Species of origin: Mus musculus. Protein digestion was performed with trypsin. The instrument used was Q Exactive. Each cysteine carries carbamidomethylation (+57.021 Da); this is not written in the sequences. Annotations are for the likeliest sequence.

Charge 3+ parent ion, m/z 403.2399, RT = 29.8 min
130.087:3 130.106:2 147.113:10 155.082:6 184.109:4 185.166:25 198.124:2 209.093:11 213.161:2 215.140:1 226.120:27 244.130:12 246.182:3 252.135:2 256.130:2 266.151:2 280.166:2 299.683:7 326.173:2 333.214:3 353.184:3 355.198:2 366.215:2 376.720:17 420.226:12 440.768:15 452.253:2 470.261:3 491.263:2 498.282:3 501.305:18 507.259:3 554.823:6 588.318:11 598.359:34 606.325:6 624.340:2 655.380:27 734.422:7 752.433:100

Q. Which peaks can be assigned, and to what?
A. y1 = 147.113; y2 = 246.182; y3 = 333.214; y5 = 501.305; y6 = 598.359; y6^2 = 299.683; y7 = 655.380; y8 = 752.433; y8^2 = 376.720; y9^2 = 440.768; y10^2 = 498.282; y11^2 = 554.823; b2 = 213.161; y1-NH3 = 130.087; y8-H2O = 734.422; a2 = 185.166; int(PG) = 155.082; int(DK) = 244.130; int(PGP) = 252.135; int(PAS) = 256.130; int(PPA) = 266.151; int(PPAS) = 353.184; int(PASV) = 355.198; int(PGPPA) = 420.226; int(PPASV) = 452.253; int(PGPPAS) = 507.259

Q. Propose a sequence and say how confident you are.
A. VLDKPGPPASVK, 99%

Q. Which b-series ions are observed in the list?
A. b2.

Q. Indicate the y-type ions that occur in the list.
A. y1, y2, y3, y5, y6, y7, y8, y9, y10 and y11.

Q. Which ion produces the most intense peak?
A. The ion at m/z 752.433 is y8, corresponding to the last 8 residues (PGPPASVK), charge 1+.